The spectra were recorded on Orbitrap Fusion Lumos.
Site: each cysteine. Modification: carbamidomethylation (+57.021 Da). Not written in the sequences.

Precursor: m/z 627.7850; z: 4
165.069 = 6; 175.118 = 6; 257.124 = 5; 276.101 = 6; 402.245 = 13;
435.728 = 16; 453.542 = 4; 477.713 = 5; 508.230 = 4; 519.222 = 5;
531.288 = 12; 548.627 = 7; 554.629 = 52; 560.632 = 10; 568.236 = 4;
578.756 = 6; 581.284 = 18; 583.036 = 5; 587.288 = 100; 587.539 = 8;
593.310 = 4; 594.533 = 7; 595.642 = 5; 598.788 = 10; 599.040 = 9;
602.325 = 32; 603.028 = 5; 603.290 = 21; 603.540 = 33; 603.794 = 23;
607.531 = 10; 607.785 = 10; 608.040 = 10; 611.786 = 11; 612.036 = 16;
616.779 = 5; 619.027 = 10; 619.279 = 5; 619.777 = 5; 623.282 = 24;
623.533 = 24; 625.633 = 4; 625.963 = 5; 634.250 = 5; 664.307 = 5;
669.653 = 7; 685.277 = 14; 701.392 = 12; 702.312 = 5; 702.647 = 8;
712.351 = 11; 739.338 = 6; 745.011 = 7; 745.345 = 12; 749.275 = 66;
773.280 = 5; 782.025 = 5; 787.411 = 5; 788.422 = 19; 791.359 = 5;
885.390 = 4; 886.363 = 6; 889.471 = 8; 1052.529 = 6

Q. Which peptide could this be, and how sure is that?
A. M[+15.9949]QKDDDIRDRS[+79.9663]YTSVAELNR
Reliability: 90%
Other candidates: M[+15.9949]QKDDDIRDRSY[+79.9663]TSVAELNR, probability 5%

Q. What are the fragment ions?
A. y14 3+ (587.288), b6 (749.275), prec-H3PO4 4+ isotope (603.540), y5 (602.325), prec-NH3 4+ (623.533), prec-H2O 4+ (623.282), prec-H3PO4 4+ 2nd isotope (603.794), prec-H3PO4 4+ (603.290), y7 (788.422), prec-CH4SO 4+ isotope (612.036), b6-CH4SO (685.277), y3 (402.245), y4 (531.288), y18 3+ isotope (745.345), y6 (701.392), prec-CH4SO 4+ (611.786), y17 3+ isotope (702.647), y8 (889.471), y18 3+ (745.011), b2 (276.101), y1 (175.118), y9 (1052.529), y15 3+ isotope (625.963), y17 3+ (702.312), b4 (519.222), b5 (634.250), y15 3+ (625.633)